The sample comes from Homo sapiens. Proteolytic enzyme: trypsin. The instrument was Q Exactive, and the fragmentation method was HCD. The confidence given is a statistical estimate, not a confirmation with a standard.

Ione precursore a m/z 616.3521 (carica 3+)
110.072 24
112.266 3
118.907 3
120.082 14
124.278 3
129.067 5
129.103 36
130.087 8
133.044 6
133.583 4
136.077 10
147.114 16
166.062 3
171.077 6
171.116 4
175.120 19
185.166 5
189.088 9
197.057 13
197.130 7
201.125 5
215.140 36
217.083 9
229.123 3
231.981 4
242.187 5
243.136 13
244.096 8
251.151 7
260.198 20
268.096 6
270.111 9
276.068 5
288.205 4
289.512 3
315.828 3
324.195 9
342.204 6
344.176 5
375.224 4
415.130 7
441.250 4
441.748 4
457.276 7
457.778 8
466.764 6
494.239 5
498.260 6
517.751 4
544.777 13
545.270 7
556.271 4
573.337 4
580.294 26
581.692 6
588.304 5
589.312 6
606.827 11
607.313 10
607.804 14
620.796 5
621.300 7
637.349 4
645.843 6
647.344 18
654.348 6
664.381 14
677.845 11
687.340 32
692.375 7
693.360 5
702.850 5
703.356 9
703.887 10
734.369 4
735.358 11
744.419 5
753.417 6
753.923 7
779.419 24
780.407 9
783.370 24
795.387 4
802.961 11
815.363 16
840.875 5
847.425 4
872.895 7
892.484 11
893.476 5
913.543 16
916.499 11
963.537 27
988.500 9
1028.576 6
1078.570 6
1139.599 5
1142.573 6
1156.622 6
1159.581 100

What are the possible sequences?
{"EIVVIHQDPEALKDIK": "99%"}

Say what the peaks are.
y(1) = 147.114 | y(2) = 260.198 | y(3) = 375.224 | y(8) = 913.543 | y(8)^2 = 457.276 | y(9) = 1028.576 | y(10) = 1156.622 | y(11)^2 = 647.344 | y(12)^2 = 703.887 | y(13)^2 = 753.417 | y(14)^2 = 802.961 | y(15)^3 = 573.337 | b(2) = 243.136 | b(3) = 342.204 | y(1)-H2O = 129.103 | y(1)-NH3 = 130.087 | y(2)-H2O = 242.187 | y(10)-NH3 = 1139.599 | y(13)-H2O^2 = 744.419 | b(3)-H2O = 324.195 | b(8)-H2O = 916.499 | b(10)-H2O = 1142.573 | b(11)-H2O^2 = 607.313 | b(11)-NH3^2 = 607.804 | a(2) = 215.140 | internal-IHQD = 494.239 | internal-PEALKD = 654.348 | imm. H = 110.072 | y(8)^2 13C = 457.778 | y(13)^2 13C = 753.923